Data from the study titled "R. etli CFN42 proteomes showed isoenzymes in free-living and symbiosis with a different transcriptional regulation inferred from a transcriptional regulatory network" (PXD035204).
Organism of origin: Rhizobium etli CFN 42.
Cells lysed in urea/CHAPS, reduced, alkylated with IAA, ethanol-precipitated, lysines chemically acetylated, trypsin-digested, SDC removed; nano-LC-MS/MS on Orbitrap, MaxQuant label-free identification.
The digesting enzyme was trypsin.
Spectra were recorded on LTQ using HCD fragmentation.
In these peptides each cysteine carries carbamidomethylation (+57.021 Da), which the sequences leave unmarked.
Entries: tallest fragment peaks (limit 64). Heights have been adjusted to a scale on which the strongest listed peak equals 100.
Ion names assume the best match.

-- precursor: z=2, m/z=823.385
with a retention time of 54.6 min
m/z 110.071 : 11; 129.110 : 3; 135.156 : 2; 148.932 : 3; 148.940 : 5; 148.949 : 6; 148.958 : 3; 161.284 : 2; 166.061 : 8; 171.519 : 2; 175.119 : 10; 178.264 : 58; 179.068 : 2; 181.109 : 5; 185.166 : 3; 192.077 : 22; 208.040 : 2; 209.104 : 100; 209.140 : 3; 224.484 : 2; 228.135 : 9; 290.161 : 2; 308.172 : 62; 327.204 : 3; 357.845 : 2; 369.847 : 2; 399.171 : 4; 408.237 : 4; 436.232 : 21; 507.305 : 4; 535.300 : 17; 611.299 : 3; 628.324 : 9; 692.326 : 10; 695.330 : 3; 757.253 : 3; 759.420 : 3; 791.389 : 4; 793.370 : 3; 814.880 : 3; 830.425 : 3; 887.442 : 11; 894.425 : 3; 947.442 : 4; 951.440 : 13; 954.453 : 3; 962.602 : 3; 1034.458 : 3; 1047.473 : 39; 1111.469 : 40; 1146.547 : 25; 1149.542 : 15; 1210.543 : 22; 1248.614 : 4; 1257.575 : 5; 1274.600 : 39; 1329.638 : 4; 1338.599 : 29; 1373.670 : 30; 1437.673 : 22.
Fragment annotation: 209.10 (b2), 308.17 (b3), 1111.47 (y9), 1274.60 (y11-CH4SO), 1047.47 (y9-CH4SO), 1373.67 (y12-CH4SO), 1338.60 (y11), 1146.55 (y10-CH4SO), 1437.67 (y12), 1210.54 (y10), 436.23 (b4), 535.30 (b5), 951.44 (y8), 887.44 (y8-CH4SO), 110.07 (imm. H), 692.33 (y5), 175.12 (y1), 228.14 (internal VQ), 628.32 (y5-CH4SO), 181.11 (a2), 791.39 (p-CH4SO++), 507.31 (a5), 408.24 (a4), 814.88 (p-NH3++), 793.37 (y6), 894.43 (y7), 327.20 (internal VQV), 695.33 (b6), 954.45 (b9), 830.43 (y7-CH4SO), 290.16 (b3-H2O)
Top candidate: AHVQVCGTTPCM[Oxidation]LR
Conf.: 99%
Protein: NADH-ubiquinone oxidoreductase chain E protein (nuoE1, Q2K9S9)
Position in protein: 94-107
Taxon: Rhizobium etli
Measured neutral mass: 1644.755 Da